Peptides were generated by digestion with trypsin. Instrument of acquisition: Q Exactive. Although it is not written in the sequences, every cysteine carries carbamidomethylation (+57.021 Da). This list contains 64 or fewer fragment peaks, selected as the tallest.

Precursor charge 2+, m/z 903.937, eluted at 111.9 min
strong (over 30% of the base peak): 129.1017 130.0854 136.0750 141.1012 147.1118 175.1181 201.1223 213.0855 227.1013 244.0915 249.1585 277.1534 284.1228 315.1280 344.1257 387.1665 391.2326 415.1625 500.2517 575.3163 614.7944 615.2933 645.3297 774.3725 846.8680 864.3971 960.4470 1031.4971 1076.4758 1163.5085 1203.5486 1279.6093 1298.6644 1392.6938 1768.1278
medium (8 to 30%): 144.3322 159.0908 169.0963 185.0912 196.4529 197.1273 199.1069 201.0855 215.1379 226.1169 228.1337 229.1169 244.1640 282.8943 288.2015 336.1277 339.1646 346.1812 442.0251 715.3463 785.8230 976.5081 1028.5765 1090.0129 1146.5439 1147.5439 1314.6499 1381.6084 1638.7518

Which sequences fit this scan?
APDMIDSTSNSLPSPFK 99%

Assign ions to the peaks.
129.1017,y1-18
130.0854,y1-17
141.1012,a2
147.1118,y1
169.0963,b2
277.1534,y2-17
284.1228,b3
344.1257,int(PDM)
387.1665,a4
391.2326,y3
415.1625,b4
575.3163,y5
976.5081,y9
1279.6093,y12
1392.6938,y13
1638.7518,y15
Likely interfering peptide: ETEDEGWWEGELNGR/2 at m/z 903.88, with y1 175.1181, y3 346.1812, y6 645.3297, y7 774.3725, y8 960.4470, y10 1203.5486